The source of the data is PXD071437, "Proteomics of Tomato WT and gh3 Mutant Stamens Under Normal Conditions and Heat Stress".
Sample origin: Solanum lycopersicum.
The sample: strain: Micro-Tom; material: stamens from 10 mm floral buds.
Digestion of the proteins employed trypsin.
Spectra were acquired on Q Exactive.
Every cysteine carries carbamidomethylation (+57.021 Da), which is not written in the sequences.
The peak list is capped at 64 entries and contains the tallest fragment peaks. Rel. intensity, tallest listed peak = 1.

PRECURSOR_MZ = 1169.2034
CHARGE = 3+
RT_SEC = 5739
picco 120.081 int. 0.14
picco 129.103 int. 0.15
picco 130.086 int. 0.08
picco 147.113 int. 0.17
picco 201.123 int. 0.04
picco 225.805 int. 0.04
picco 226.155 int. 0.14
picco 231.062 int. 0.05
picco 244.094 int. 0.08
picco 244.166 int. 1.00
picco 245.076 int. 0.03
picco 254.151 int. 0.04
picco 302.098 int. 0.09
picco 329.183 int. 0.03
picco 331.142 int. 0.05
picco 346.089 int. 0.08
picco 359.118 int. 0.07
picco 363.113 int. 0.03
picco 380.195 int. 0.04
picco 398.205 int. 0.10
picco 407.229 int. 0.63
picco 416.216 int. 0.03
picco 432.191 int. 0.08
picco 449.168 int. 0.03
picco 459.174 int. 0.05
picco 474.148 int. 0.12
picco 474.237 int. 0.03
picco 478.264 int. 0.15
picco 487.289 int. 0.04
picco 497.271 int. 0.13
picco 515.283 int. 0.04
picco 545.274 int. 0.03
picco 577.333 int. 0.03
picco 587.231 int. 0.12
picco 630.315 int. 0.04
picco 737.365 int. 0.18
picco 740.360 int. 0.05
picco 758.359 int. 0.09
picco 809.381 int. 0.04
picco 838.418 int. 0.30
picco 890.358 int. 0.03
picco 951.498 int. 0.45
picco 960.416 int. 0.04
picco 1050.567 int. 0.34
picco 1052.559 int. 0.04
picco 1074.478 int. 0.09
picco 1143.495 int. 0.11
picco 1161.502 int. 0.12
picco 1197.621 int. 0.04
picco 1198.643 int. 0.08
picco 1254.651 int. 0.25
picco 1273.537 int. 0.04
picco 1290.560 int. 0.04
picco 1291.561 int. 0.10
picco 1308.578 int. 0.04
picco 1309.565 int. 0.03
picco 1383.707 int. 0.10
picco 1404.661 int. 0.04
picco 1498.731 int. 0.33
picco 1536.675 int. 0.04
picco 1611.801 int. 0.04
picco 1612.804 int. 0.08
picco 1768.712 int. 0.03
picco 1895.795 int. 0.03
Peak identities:
m/z 147.11: y1 +K
m/z 244.17: y2 +P
m/z 407.23: y3 +Y
m/z 478.26: y4 +A
m/z 577.33: y5 +V
m/z 737.37: y6 +C
m/z 838.42: y7 +T
m/z 951.50: y8 +L
m/z 1050.57: y9 +V
m/z 1197.62: y10 +F
m/z 1254.65: y11 +G
m/z 1383.71: y12 +E
m/z 1498.73: y13 +D
m/z 1611.80: y14 +I
m/z 201.12: b2 +VT
m/z 329.18: b4 +AG
m/z 416.22: b5 +S
m/z 515.28: b6 +V
m/z 630.32: b7 +D
m/z 758.36: b8 +Q
m/z 960.42: b10 +SD
m/z 1074.48: b11 +N
m/z 1161.50: b12 +S
m/z 1308.58: b13 +F
m/z 1536.68: b15 +LD
m/z 129.10: y1-H2O
m/z 130.09: y1-NH3
m/z 226.16: y2-H2O
m/z 254.15: b3-H2O
m/z 398.21: b5-H2O
m/z 497.27: b6-H2O
m/z 740.36: b8-H2O
m/z 1143.50: b12-H2O
m/z 1290.56: b13-H2O
m/z 1291.56: b13-NH3
m/z 487.29: a6
m/z 231.06: internal DD
m/z 244.09: internal DQ
m/z 245.08: internal DE
m/z 302.10: internal DEG
m/z 331.14: internal CVA
m/z 346.09: internal DDD
m/z 359.12: internal DDQ
m/z 432.19: internal TCVA
m/z 449.17: internal DEGF
m/z 459.17: internal LDDD
m/z 474.15: internal DDDQ
m/z 474.24: internal VLTC
m/z 120.08: imm. F
m/z 1612.80: y14 iso1
Top candidate: VTAGSVDQSDNSFLDDDQIDEGFVLTCVAYPK
Posterior probability: 99%
Alternatives: none found
Modifications: only the fixed ones; Matched intensity: 91%; Backbone bonds with an ion: 25 of 31; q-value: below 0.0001; Order not shown by the fragments: V1-T2, A3-G4, S9-D10, L14-D15, D16-Q18